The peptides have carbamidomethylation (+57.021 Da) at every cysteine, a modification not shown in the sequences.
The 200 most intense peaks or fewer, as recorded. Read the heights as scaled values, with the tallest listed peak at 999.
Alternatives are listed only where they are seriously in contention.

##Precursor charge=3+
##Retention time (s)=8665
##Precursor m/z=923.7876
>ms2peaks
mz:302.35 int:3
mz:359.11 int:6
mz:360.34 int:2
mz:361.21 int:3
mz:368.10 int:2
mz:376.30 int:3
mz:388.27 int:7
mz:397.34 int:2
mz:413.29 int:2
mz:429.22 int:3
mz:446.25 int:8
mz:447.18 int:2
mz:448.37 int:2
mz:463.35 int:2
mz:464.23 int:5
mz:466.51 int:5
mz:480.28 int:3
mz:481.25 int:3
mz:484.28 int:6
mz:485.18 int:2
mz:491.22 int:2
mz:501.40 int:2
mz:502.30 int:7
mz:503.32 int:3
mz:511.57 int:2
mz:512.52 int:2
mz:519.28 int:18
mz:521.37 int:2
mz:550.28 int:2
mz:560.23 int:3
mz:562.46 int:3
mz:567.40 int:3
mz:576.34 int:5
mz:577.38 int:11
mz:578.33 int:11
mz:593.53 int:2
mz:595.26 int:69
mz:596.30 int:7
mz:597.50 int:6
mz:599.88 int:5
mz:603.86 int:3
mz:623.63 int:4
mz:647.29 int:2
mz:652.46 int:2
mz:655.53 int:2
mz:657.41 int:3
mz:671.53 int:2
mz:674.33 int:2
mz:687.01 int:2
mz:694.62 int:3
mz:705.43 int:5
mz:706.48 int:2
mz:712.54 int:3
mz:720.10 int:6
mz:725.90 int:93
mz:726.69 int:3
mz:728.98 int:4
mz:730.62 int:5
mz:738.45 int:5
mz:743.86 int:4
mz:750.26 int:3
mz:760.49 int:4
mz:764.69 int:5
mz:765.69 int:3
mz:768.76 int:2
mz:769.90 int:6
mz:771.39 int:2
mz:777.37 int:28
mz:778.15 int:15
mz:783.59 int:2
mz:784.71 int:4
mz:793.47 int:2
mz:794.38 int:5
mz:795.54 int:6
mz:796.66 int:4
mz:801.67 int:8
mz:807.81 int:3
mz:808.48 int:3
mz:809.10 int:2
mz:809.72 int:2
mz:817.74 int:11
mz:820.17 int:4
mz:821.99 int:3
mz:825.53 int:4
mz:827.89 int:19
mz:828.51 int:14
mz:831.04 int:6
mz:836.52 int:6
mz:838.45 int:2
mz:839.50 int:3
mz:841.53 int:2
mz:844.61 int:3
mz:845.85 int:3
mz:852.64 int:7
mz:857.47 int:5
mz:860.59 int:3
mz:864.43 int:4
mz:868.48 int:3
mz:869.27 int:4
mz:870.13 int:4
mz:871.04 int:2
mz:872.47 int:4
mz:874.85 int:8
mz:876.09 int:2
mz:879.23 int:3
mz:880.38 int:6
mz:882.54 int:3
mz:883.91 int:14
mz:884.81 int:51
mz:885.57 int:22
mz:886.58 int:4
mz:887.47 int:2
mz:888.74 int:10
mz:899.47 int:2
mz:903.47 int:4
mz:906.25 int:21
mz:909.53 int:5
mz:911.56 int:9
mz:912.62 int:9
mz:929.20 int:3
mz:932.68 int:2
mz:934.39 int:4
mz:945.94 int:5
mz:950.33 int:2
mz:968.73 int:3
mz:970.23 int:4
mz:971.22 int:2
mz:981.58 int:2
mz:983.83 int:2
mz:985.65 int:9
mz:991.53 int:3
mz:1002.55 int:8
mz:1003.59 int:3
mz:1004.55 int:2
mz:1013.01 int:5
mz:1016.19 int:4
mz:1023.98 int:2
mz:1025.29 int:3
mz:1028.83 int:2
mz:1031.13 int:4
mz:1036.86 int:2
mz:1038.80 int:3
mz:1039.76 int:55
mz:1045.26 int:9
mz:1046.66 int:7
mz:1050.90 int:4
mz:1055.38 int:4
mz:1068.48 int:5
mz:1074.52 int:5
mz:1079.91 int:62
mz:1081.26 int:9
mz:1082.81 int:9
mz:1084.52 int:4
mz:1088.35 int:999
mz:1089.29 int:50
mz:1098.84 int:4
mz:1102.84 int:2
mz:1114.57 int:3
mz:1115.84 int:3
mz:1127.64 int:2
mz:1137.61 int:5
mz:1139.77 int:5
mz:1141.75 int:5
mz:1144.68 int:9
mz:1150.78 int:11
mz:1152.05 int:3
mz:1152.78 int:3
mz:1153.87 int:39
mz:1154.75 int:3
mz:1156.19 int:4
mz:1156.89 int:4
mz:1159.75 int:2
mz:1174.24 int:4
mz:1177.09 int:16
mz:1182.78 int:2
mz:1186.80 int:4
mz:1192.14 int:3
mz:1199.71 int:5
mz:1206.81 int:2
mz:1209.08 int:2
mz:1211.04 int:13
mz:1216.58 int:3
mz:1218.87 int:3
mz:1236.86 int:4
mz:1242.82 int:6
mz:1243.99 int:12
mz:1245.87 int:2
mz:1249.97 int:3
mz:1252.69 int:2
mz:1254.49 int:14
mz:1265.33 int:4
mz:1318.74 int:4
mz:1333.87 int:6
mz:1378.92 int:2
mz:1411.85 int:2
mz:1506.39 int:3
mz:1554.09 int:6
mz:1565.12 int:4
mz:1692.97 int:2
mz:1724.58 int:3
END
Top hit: DFSNMPPNVLTPQTFAEDIVNHFK(+8)
Assignment confidence: 90%
Alternatives: none found
Formula: C119[13C]6H185N29[15N]2O38S | Theoretical neutral mass: 2768.3360 Da | Bond coverage: 5 of 23 | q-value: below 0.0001 | Species: Staphylococcus aureus
Annotated peaks:
y13²⁺ 777.37
y15²⁺ 884.81
y18²⁺ 1039.76
y19²⁺ 1088.35
y19³⁺ 725.90
y20²⁺ 1153.87
b5 595.26
b5 isotope 596.30

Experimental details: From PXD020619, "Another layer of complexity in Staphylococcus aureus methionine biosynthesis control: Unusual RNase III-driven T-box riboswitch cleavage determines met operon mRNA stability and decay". The specimen is from Staphylococcus aureus subsp. aureus str. Newman. Digestion enzyme: trypsin. Note that fragmentation was by CID. Low-resolution MS/MS; allow 0.5 m/z on fragment masses.